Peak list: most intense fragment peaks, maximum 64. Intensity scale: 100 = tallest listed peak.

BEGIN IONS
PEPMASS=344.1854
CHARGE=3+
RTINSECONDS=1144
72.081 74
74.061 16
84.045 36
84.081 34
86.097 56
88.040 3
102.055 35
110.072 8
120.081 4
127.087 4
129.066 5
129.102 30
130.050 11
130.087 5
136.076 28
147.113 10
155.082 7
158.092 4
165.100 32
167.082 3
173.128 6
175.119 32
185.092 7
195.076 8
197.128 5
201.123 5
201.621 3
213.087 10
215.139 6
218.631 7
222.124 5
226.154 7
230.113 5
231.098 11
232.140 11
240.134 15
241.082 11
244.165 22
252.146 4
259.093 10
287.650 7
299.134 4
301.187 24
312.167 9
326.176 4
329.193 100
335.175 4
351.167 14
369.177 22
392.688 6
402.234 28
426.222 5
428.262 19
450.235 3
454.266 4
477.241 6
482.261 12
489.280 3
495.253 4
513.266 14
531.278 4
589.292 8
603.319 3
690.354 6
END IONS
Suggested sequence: EKELETGPK
How sure: firm
Formula: C44H75N11O17 | Mass error: +0.1 ppm | Bonds covered: 5 of 8 | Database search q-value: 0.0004 | Source protein: Src substrate cortactin (Cttn, Q60598) | Species: Mus musculus | Neutral mass: 1029.534 Da | Stretches of unproven order: E1-L4
Peak assignments: 74.061 is y1++, 84.045 is immonium E-H2O, 84.081 is immonium K-NH3, 86.097 is immonium L/I, 102.055 is a1+, 129.102 is y1-H2O+, 130.087 is y1-NH3+, 147.113 is y1+, 185.092 is b3-H2O++, 201.621 is y4++, 226.154 is y2-H2O+, 240.134 is b2-H2O+, 244.165 is y2+, 301.187 is y3+, 369.177 is b3-H2O+, 402.234 is y4+, 482.261 is b4-H2O+, 513.266 is y5-H2O+, 531.278 is y5+

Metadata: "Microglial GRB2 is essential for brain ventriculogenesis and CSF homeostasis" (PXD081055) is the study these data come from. In terms of species, the sample is from Mus musculus. Sample details: material: whole brain; genotype: microglia-specific Grb2 knockout (Cx3cr1-Cre Grb2 fl/fl); health: hydrocephalus. Digested with trypsin. Setup: Q Exactive Plus, HCD.